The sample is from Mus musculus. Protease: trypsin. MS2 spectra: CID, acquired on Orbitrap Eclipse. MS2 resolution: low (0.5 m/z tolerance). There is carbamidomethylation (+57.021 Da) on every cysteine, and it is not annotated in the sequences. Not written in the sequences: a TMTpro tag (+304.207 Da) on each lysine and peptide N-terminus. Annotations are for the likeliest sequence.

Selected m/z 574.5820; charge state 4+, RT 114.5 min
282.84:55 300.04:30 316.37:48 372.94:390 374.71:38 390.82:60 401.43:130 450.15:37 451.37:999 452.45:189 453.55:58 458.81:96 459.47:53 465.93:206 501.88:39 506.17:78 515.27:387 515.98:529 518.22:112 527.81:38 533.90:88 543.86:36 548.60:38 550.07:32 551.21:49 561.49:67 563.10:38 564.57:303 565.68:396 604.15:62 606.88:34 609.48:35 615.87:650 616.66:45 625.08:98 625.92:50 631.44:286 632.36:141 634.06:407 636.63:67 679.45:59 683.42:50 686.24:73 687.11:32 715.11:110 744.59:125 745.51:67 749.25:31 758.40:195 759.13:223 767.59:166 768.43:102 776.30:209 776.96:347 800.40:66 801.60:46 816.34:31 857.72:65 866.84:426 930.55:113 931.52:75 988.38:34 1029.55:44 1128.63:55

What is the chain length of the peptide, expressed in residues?
Its length is 16 residues.

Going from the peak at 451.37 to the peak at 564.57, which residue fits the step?
Gap: 113.20 | Match: leucine or isoleucine (L/I) | Residue mass: 113.08

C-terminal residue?
Lysine (K).

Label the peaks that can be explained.
451.37 -> y1+, 564.57 -> y2+, 679.45 -> y3+, 390.82 -> y4++, 634.06 -> y9++, 683.42 -> y10++, 776.30 -> y12++, 518.22 -> b2+, 631.44 -> b3+, 744.59 -> b4+, 372.94 -> b4++, 401.43 -> b5++, 930.55 -> b6+, 465.93 -> b6++, 1029.55 -> b7+, 1128.63 -> b8+, 715.11 -> b11++, 758.40 -> b12++, 866.84 -> b14++, 625.08 -> y9-H2O++, 767.59 -> y12-H2O++, 452.45 -> y1+ isotope, 632.36 -> b3+ isotope, 745.51 -> b4+ isotope, 931.52 -> b6+ isotope

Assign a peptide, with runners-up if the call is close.
VNIIGEVVDQGSTDLK [99%]

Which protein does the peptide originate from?
Gamma-adducin (Add3, Q9QYB5), residues 192 to 207.

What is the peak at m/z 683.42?
The peak at m/z 683.42 is the ion y10++, which here means the last 10 residues (VVDQGSTDLK), charge 2+.

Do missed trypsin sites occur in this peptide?
No missed cleavages.

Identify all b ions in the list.
b2, b3, b4, b5, b6, b7, b8, b11, b12 and b14.